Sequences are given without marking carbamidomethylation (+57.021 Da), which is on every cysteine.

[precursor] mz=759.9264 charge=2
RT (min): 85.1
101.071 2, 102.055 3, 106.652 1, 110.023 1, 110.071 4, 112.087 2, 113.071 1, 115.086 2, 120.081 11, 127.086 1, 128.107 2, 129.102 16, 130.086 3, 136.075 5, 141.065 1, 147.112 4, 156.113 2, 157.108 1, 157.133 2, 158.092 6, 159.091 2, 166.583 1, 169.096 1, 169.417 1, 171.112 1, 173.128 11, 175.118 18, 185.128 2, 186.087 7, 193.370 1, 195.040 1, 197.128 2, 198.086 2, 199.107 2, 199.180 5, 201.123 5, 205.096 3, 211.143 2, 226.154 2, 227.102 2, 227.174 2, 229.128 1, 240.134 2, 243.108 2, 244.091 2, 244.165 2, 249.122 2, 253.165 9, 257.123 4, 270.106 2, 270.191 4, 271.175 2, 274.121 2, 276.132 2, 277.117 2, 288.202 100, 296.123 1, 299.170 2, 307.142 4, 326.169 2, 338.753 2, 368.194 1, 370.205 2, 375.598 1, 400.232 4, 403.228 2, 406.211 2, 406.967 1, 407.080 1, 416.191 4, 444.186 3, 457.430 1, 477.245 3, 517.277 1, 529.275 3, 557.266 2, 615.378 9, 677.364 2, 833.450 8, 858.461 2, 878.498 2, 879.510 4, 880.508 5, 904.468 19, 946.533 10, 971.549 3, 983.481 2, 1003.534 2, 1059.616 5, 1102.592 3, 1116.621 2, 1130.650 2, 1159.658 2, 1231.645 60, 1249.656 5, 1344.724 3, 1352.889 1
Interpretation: IRFMLQDVIDLR
Certainty: tentative
Other contenders: IRFMLQDVLDLR, tentative
I/L variants: identical fragment masses.
Observed mass: 1517.838 Da
Fragment matches (best match):
- Q immonium, 101.071
- R-NH3 immonium, 112.087
- F immonium, 120.081
- y1-H2O+, 157.108
- y1-NH3+, 158.092
- y1+, 175.118
- internal QD, 244.091
- b2-NH3+, 253.165
- b2+, 270.191
- y2-NH3+, 271.175
- y2+, 288.202
- b3-NH3+, 400.232
- y3+, 403.228
- y5+, 615.378
- y7+, 858.461
- b7+, 904.468
- y8+, 971.549
- b8+, 1003.534
- y9+, 1102.592
- b9+, 1116.621
- b10+, 1231.645
- y10+, 1249.656
- b11+, 1344.724

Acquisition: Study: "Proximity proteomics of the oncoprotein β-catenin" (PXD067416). The sample is from Homo sapiens. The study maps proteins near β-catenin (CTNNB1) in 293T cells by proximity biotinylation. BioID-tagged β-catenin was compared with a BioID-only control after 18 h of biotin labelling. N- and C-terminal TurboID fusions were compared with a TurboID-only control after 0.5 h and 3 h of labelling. Sample details: strain: HEK293T; material: cells, streptavidin pull-down of biotinylated proteins; treatment: biotin; dose: 500 µM biotin; time: 3 h biotin labelling; medium: DMEM with 10% fetal bovine serum. Enzyme used for proteolysis: trypsin. Peptides were fragmented with HCD and the spectra were recorded on LTQ Orbitrap Velos.